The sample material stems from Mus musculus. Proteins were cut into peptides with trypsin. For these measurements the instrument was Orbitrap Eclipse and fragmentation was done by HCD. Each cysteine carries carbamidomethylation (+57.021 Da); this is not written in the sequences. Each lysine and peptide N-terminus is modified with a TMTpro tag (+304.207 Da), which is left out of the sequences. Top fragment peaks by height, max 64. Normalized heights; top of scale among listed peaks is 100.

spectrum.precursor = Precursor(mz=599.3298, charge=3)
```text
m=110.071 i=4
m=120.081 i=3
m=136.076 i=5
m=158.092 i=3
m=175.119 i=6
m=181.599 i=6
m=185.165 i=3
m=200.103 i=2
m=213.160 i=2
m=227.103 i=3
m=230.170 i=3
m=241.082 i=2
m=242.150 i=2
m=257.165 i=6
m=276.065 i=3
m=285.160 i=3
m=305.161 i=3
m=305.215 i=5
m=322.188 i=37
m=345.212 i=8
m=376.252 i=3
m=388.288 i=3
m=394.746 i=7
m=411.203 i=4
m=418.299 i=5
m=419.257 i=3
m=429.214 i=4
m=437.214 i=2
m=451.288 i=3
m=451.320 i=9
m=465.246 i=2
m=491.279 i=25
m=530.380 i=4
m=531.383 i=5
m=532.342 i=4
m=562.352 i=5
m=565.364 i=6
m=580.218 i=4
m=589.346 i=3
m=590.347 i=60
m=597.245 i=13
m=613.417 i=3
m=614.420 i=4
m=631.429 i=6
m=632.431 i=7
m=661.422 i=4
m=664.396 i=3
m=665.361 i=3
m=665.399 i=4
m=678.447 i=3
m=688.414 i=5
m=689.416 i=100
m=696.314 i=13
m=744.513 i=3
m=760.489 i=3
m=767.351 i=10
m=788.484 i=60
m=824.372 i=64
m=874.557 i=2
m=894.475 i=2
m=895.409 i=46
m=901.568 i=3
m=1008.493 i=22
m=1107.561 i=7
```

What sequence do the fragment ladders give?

For the precursor at m/z 599.3298 in charge state 3+, the neutral mass is 1794.968 Da.

y ions, from the C-terminus, starting at water plus a proton (19.018):
y1 175.119: +156.101 = R
y2 322.188: +147.069 = F
y3 437.214: +115.026 = D
y4 597.245: +160.031 = C(+57.02)
y5 696.314: +99.069 = V
y6 767.351: +71.037 = A
y7 824.372: +57.021 = G
y8 895.409: +71.037 = A
y9 1008.493: +113.084 = L/I
y10 1107.561: +99.068 = V
Remaining mass between the last y ion and MH+: 688.41 = a stretch that the mass alone does not identify

b ions read from the N-terminal end; the starting point is a proton (1.007):
b1 376.252: +375.245 = A with the terminal +304.21
b2 491.279: +115.027 = D
b3 590.347: +99.068 = V
b4 689.416: +99.069 = V
b5 788.484: +99.068 = V
b6 901.568: +113.084 = L/I

Answer: the peptide is ADVVVLAGAVCDFR, with calculated mass 1794.962 Da. The masses do not tell L from I, so that choice is not read from the ladders.

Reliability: firm, 99%
Fragment matches:
120.081 → imm F
158.092 → y1-NH3
175.119 → y1
185.165 → internal VL-CO
200.103 → internal AGA
213.160 → internal VL
242.150 → internal LAG
276.065 → internal CD
305.161 → y2-NH3
305.215 → intact tag
322.188 → y2
376.252 → b1
437.214 → y3
491.279 → b2
562.352 → a3
580.218 → y4-NH3
590.347 → b3
597.245 → y4
661.422 → a4
689.416 → b4
696.314 → y5
760.489 → a5
767.351 → y6
788.484 → b5
824.372 → y7
895.409 → y8
901.568 → b6
1008.493 → y9
1107.561 → y10